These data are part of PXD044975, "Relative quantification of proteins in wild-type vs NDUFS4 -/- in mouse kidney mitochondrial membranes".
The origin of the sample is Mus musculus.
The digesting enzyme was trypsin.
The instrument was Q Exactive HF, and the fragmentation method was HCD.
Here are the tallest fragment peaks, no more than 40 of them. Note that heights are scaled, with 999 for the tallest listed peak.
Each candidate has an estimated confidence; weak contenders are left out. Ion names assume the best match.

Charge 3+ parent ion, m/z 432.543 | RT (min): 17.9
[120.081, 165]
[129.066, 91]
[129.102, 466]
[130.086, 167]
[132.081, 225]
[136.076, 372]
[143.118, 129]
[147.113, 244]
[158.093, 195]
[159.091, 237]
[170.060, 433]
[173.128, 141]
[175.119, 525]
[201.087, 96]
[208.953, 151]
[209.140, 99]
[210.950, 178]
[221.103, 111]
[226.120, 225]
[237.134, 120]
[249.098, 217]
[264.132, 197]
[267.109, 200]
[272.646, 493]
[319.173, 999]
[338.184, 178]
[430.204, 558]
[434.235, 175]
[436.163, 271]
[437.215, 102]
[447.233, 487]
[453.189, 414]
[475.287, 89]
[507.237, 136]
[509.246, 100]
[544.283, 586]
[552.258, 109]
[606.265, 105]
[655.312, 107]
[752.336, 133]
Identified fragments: 175.119 (y1) | 319.173 (y3) | 447.233 (y4) | 544.283 (y5) | 272.646 (y5 2+) | 453.189 (b3) | 552.258 (b4) | 752.336 (b6) | 158.093 (y1-NH3) | 430.204 (y4-NH3) | 264.132 (y5-NH3 2+) | 655.312 (y6-H2O) | 201.087 (int AE) | 209.140 (int HV-CO) | 226.120 (int PQ) | 237.134 (int HV) | 249.098 (int EH-H2O) | 267.109 (int EH) | 437.215 (int EHVA) | 159.091 (imm W)
Best match: WEHVAEPQGSR (confidence 99%)
Formula: C56H82N18O18
Calculated mass: 1294.6054 Da
Matched intensity: 61%
Bond coverage: 6 of 10
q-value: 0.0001
Source protein: Thiol S-methyltransferase TMT1B (Tmt1b, Q9DD20)
Location: 173-183
Organism: Mus musculus
Precursor neutral mass: 1294.607 Da
Peptide ends: one end was not made by the enzyme